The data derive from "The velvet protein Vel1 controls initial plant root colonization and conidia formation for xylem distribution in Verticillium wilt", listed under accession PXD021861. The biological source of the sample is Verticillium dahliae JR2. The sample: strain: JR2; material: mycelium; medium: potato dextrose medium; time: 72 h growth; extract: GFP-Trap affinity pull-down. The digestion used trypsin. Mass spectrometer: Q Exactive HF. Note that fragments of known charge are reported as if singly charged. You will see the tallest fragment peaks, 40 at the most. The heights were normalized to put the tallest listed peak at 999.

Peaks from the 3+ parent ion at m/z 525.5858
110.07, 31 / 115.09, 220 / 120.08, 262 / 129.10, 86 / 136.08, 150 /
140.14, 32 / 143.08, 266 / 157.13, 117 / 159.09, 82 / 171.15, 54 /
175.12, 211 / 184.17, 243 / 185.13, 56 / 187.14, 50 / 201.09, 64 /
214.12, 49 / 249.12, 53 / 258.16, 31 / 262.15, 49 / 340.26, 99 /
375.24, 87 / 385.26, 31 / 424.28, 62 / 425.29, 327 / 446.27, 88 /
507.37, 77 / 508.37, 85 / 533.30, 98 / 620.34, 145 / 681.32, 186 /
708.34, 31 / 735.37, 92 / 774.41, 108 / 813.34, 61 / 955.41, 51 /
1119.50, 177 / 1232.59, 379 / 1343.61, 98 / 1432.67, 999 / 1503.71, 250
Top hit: AAAELAYGADSSALSR with a sodium ion in place of a proton (+21.982 Da); the site is not settled
Reliability: 0.90
Competing matches: n/a
Observed mass: 1573.736 Da
Ions assigned: 115.09 -> a2, 136.08 -> imm. Y, 143.08 -> b2, 157.13 -> internal LA-CO, 175.12 -> y1, 185.13 -> internal LA, 201.09 -> internal AE, 214.12 -> b3, 262.15 -> y2, 375.24 -> y3, 446.27 -> y4, 533.30 -> y5, 620.34 -> y6, 681.32 -> y13++, 955.41 -> b10, 1119.50 -> y11, 1232.59 -> y12, 1432.67 -> y14, 1503.71 -> y15